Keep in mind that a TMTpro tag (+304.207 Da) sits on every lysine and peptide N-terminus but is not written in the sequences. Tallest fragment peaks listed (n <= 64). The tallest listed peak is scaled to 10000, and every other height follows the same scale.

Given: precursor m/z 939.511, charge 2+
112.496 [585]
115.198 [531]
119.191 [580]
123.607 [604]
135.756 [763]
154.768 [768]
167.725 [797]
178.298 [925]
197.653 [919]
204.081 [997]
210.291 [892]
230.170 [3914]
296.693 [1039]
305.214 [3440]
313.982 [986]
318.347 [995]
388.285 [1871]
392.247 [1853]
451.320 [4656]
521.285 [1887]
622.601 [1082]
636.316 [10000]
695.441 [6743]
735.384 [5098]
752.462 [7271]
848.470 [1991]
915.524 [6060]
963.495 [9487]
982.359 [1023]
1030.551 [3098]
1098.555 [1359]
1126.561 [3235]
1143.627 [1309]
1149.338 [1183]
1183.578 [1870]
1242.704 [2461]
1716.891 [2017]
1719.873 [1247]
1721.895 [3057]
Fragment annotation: y1 at 451.32; y3 at 695.44; y4 at 752.46; y5 at 915.52; y6 at 1030.55; y7 at 1143.63; y8 at 1242.70; b1 at 392.25; b2 at 521.29; b3 at 636.32; b4 at 735.38; b5 at 848.47; b6 at 963.50; b7 at 1126.56; b8 at 1183.58; whole tag at 305.21
Best match: SEDVLDYGPFK
Conf.: near certain
PTMs: only the fixed ones
Formula: C74[13C]14H134N14[15N]4O26
Monoisotopic mass: 1877.0068 Da
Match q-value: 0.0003
Source protein: Dolichyl-diphosphooligosaccharide--protein glycosyltransferase subunit 1 (Rpn1, Q91YQ5)
Location: 195-205
Precursor neutral mass: 1877.007 Da

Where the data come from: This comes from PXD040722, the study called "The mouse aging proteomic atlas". The biological material was derived from Mus musculus. Proteomic atlas of aging across eight mouse tissues (aorta, brain, heart, kidney, liver, lung, gastrocnemius muscle, abdominal skin) from male mice aged 6, 15, 24 and 30 months, with 4 biological replicates per age. Whole-tissue lysates and, for five tissues, a low-soluble protein-enriched fraction were analysed with TMT16plex labelling, so each multiplexed run combines all ages. Experimental condition: strain: C57BL/6J; genotype: wild type; mixed in run: ages 6, 15, 24 and 30 months. Protease: trypsin. Data acquired on Orbitrap Fusion Lumos.